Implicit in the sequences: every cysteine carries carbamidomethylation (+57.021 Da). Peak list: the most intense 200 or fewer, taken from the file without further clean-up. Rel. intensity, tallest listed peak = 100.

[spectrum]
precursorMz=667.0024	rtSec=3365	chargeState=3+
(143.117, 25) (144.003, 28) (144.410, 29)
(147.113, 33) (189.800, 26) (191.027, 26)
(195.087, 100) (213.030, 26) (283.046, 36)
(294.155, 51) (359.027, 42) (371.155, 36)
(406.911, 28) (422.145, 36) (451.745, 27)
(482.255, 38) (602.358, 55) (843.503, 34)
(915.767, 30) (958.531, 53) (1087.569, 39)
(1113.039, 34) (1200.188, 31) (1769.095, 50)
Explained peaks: 147.113 y1+ +K | 602.358 y5+ | 843.503 y7+ +QL | 958.531 y8+ +D | 1087.569 y9+ +E | 195.087 b2+ +GH | 294.155 b3+ +V
Putative peptide: GHVTGIDMTEDQLEVARK
Estimated probability: 90%
Modified residues: none
Chemical formula: C83H139N25O30S
Share of listed intensity explained: 40%
Bonds covered: 7 of 17
From protein: Arsenite methyltransferase (AS3MT, A0A671TWS0)
Protein positions: 139-156
Protein's organism: Sparus aurata
Neutral mass: 1997.985 Da
Order not fixed by the main ion series: G1-H2, T4-T9, Q12-L13, E14-R17

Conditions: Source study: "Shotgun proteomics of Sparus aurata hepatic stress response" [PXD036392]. Sample species: Sparus aurata. Sample conditions: material: liver; trial: net handling; time: 45 days. The digesting enzyme was trypsin. Instrument: Q Exactive.